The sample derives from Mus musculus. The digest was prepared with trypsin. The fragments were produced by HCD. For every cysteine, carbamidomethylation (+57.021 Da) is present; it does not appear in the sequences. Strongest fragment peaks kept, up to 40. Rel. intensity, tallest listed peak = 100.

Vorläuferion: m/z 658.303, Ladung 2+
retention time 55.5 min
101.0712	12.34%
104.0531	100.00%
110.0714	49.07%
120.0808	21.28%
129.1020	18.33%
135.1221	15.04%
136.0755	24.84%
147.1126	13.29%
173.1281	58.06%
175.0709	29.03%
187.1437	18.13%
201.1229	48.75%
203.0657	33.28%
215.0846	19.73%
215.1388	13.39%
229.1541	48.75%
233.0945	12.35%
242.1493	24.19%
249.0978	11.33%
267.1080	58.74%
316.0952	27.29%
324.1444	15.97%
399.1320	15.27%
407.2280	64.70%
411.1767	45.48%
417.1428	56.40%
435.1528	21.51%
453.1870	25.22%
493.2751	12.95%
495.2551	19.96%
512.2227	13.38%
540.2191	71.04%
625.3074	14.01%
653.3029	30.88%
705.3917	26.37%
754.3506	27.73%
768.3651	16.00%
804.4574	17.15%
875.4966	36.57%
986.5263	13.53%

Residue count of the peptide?
The peptide is 11 residues long.

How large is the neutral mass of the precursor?
Applying (m/z − 1.00728) × 2 yields 1314.591 Da.

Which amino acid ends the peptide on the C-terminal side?
L/I, leucine or isoleucine.

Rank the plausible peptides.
{"DSMTISWHEPL": "99%"}

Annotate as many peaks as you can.
ion	m/z
immonium M	104.0531
immonium H	110.0714
a2	175.0709
b2	203.0657
y2	229.1541
b3-H2O	316.0952
internal SWH	411.1767
b4-H2O	417.1428
b4	435.1528
internal WHE	453.1870
y4	495.2551
internal SWHE	540.2191
y6	768.3651